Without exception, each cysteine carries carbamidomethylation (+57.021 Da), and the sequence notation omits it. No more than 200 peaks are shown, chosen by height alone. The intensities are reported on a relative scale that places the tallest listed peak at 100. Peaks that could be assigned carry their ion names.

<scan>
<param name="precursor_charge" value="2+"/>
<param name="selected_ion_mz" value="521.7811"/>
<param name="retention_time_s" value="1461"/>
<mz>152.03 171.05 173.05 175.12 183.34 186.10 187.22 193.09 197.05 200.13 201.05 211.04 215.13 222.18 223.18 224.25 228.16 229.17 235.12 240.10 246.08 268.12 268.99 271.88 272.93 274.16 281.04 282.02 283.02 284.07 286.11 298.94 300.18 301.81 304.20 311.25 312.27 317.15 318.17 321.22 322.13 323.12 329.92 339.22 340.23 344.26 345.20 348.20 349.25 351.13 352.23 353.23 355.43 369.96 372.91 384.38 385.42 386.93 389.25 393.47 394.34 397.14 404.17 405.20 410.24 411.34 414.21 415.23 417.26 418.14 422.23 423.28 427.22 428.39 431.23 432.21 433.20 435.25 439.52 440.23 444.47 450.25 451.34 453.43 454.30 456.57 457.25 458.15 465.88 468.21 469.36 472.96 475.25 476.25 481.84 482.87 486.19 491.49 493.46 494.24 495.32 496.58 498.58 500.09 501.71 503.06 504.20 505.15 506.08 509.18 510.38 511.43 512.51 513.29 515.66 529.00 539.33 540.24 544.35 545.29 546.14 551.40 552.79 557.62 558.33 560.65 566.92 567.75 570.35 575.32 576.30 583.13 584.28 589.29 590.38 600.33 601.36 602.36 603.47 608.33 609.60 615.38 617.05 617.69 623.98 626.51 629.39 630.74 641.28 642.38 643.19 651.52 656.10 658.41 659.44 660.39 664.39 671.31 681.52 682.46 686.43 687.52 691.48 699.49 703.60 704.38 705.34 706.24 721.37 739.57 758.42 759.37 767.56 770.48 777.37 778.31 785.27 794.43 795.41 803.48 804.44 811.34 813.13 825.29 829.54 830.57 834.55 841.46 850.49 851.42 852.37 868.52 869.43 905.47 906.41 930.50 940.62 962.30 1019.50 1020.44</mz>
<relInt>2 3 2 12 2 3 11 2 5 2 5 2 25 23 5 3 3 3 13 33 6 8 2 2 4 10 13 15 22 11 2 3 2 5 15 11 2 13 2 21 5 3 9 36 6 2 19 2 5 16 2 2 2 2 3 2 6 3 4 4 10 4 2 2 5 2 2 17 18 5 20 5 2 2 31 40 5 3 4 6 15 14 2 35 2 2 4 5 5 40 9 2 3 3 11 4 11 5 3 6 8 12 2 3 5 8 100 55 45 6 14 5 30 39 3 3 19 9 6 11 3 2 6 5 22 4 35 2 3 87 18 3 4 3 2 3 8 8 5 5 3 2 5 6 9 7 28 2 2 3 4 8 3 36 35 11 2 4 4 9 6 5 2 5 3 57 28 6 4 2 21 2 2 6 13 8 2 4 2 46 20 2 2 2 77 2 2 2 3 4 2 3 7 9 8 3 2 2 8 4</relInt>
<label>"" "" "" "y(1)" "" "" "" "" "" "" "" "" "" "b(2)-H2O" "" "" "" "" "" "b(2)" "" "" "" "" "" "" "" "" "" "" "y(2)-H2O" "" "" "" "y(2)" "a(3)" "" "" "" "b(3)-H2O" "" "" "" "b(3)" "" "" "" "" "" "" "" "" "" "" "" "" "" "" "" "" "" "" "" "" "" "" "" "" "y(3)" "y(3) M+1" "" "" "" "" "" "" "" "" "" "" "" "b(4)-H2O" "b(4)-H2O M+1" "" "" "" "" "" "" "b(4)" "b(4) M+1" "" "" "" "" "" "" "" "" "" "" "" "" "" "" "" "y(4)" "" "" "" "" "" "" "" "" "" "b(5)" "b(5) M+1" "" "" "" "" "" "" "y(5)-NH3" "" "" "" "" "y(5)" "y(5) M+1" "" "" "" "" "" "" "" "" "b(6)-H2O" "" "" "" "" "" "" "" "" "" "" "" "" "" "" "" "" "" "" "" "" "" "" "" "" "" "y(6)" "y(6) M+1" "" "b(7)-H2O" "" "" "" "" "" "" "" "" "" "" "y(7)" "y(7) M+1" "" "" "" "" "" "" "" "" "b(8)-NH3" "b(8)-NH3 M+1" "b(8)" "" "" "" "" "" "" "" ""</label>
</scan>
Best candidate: [Gln->pyro-Glu]-QKVEASLER (confidence 99%)
PTMs: cyclisation to pyroglutamate on the N-terminus
Elemental formula: C44H75N13O16
Calculated mass: 1041.5455 Da
Precursor mass error: +2.1 ppm
Backbone bonds with an ion: 7 of 8

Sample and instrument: The sample derives from Cutibacterium granulosum DSM 20700. Proteins were cut into peptides with trypsin. Spectra from Orbitrap Fusion Lumos, fragmentation method CID. Fragment tolerance: 0.5 m/z.